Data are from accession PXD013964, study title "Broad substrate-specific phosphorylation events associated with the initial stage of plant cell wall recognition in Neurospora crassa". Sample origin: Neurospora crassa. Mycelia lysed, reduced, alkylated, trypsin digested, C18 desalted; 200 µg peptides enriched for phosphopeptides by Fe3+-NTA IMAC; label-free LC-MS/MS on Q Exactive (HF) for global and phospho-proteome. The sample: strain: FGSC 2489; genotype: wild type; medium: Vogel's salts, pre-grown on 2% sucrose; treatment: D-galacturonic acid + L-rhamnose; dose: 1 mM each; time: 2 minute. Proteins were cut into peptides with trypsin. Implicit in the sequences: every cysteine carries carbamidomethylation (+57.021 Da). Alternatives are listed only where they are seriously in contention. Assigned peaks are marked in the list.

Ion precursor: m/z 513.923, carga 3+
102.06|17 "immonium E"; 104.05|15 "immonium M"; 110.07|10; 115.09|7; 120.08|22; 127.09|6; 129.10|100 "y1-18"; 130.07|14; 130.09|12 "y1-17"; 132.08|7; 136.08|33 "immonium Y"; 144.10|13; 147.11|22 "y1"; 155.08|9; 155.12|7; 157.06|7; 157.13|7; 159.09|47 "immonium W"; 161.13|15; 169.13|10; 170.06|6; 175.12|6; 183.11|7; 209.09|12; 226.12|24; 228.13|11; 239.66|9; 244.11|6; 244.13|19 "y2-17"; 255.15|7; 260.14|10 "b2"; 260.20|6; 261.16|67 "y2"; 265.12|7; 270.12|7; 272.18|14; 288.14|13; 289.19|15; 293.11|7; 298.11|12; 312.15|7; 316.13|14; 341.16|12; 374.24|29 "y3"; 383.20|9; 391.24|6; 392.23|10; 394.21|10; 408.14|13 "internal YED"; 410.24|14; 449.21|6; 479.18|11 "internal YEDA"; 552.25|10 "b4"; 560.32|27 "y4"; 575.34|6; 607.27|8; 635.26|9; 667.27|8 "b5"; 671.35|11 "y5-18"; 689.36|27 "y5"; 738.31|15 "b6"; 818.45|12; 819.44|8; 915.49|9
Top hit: MKYEDAIEWLNK
Confidence: 0.99
Chemical formula: C70H106N16O21S
Bonds covered: 9 of 11
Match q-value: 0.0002
Source protein: asparagine--tRNA ligase (NCU06457, Q7RYW2)
Location: 421-432
Organism: Neurospora crassa
Order taken from the database: M1-K2, Y3-E4